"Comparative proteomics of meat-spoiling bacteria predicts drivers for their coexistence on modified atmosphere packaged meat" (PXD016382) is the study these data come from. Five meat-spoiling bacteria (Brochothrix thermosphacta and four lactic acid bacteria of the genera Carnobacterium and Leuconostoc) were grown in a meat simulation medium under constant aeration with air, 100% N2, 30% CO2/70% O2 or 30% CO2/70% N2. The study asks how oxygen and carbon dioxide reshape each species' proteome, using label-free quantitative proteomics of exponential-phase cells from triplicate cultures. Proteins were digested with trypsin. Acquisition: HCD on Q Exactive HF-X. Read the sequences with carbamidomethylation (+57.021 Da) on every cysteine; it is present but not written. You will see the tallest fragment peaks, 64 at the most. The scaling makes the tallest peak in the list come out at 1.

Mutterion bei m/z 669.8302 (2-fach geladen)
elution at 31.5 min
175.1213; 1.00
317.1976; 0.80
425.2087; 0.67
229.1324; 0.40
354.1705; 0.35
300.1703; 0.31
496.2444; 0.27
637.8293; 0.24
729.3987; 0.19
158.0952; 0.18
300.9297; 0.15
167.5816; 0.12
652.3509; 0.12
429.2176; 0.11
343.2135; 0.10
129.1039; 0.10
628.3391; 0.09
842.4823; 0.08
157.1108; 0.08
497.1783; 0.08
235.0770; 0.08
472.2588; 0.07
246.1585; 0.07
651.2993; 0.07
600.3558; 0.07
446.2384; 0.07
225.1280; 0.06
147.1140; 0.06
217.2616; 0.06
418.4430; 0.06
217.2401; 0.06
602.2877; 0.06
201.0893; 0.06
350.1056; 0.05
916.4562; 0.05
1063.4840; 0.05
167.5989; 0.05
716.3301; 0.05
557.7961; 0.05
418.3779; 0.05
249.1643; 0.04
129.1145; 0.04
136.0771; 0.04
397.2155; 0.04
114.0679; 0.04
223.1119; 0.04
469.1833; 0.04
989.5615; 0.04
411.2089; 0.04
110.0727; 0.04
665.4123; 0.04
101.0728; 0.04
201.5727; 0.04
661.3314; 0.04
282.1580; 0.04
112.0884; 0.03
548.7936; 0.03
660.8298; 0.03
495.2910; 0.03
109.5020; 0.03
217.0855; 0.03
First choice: M[Oxidation]SDFIEKEPAR (99%)
Chemical formula: C57H91N15O20S | Calculated monoisotopic mass: 1337.6286 Da | Precursor mass error: +12.9 ppm | Share of listed intensity explained: 39% | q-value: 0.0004 | Source protein: Energy-coupling factor ABC transporter ATP-binding protein (RAK27_12350, A0AAW9K4F4)
Fragment annotation: Imm-R-NH3 (112.0884) | Imm-R (129.1145) | y1-H2O (157.1108) | y1-NH3 (158.0952) | y1 (175.1213) | y2-NH3 (229.1324) | b2 (235.0770) | y2 (246.1585) | y3 (343.2135) | b3 (350.1056) | a4 (469.1833) | y4 (472.2588) | b4 (497.1783) | y5 (600.3558) | p-CH4SO++ (637.8293) | p-H2O++ (660.8298) | p-H2O++ isotope (661.3314) | y6 (729.3987) | y7 (842.4823) | y8 (989.5615)